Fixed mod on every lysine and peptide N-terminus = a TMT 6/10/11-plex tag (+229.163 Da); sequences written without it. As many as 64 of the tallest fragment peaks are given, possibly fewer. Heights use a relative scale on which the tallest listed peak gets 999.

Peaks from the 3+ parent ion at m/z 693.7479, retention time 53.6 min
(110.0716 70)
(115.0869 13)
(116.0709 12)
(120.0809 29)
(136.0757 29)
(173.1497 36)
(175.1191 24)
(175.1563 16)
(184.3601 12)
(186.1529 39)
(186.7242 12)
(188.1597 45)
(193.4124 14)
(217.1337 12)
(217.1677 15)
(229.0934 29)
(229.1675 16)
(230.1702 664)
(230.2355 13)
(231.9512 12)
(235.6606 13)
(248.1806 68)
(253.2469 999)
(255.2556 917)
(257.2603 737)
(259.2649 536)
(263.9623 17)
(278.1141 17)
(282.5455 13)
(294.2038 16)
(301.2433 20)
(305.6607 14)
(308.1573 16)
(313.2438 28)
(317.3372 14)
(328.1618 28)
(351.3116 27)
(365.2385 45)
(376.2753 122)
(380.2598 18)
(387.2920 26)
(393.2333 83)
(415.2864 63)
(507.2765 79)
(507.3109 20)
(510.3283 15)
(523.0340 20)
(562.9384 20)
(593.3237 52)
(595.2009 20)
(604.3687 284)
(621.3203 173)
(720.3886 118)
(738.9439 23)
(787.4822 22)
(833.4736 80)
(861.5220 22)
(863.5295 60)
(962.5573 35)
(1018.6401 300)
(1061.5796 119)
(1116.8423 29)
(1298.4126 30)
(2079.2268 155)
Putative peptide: YNNVLLDGKPMK - 0.99
Modifications: only the fixed ones
Calculated monoisotopic mass: 2078.2167 Da
Explained intensity: 36%
Bonds covered: 9 of 11
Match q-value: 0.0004
Source protein: RRM domain-containing protein (KIW84_053548, A0A9D4WV85)
Species: Pisum sativum
Measured neutral mass: 2078.222 Da
Order not fixed by the main ion series: L6-D7, G8-K9
Labelled peaks:
| m/z | ion |
|---|---|
| 376.2753 | y1 |
| 507.3109 | y2 |
| 604.3687 | y3 |
| 1018.6401 | y5 |
| 393.2333 | b1 |
| 507.2765 | b2 |
| 621.3203 | b3 |
| 720.3886 | b4 |
| 833.4736 | b5 |
| 1061.5796 | b7 |
| 365.2385 | a1 |
| 593.3237 | a3 |
| 2079.2268 | precursor |
| 328.1618 | int NNV |
| 136.0757 | immonium Y |
| 230.1702 | intact tag |

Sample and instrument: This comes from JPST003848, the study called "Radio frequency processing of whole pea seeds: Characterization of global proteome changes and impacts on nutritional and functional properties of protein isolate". The sample material stems from Lathyrus oleraceus subsp. oleraceus. Sample conditions: material: seed protein isolate. Protease for the digest: trypsin. These spectra were measured on Q Exactive.